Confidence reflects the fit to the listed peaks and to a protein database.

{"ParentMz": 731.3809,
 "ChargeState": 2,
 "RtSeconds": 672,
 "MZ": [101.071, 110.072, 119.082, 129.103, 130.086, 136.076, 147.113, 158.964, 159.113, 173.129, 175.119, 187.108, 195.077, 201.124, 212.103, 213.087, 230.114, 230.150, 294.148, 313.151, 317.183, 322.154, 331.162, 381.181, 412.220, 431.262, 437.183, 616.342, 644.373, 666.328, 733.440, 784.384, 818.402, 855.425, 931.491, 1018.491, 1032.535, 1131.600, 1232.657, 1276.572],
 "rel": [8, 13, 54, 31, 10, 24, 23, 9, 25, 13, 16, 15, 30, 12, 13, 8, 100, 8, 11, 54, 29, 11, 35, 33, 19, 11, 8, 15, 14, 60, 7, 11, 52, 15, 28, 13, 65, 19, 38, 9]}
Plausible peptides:
* TQTVTISDNANAVK - 99%
Chemical formula: C60H104N18O24 | Monoisotopic mass: 1460.7471 Da | Explained intensity: 57% | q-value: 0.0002 | Source protein: Protein 4.1 (EPB41, P11171) | Position in protein: 734-747 | Protein's organism: Homo sapiens
Annotation:
101.07 imm(Q)
129.10 y1-H2O
130.09 y1-NH3
147.11 y1
173.13 internal TV-CO
201.12 internal TV
212.10 b2-H2O
213.09 b2-NH3
230.11 b2
313.15 b3-H2O
331.16 b3
412.22 b4-H2O
431.26 y4
616.34 y6
818.40 y8
931.49 y9
1032.54 y10
1131.60 y11
1232.66 y12

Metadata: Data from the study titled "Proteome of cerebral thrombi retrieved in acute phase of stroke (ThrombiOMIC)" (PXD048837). Taxon: Homo sapiens. The digestion used trypsin. Fragmentation by HCD; spectra measured on Q Exactive.